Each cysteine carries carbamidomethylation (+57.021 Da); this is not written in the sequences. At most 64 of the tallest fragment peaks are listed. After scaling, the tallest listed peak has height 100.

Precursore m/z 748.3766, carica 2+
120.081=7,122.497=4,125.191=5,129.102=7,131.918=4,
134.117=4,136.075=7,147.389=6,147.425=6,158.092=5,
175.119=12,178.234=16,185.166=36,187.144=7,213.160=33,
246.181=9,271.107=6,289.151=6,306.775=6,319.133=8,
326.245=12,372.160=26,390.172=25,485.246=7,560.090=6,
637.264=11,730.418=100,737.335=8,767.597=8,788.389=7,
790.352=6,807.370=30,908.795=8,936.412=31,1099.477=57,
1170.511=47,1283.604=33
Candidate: LVLAYEAVSMEDR
ID confidence: 0.99
Modifications: none | Theoretical neutral mass: 1494.7388 Da | Error: -0.1 ppm | Explained intensity: 51% | Order taken from the database: L1-V2, A7-V8, S9-D12
What each peak is:
175.119,y1
637.264,y5
807.370,y7
936.412,y8
1099.477,y9
1170.511,y10
1283.604,y11
213.160,b2
326.245,b3
158.092,y1-17
185.166,a2
136.075,imm(Y)

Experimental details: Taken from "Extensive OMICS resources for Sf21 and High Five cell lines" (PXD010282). Species listed for the study: Spodoptera frugiperda and Trichoplusia ni. Experimental condition: strain: High Five; material: cells; extract: tryptic peptides, high pH reversed-phase prefractionated; method: MaxQuant Andromeda peak list, HCD FTMS. Digest: trypsin. Charge deconvolution was applied to those fragments whose charge was readable.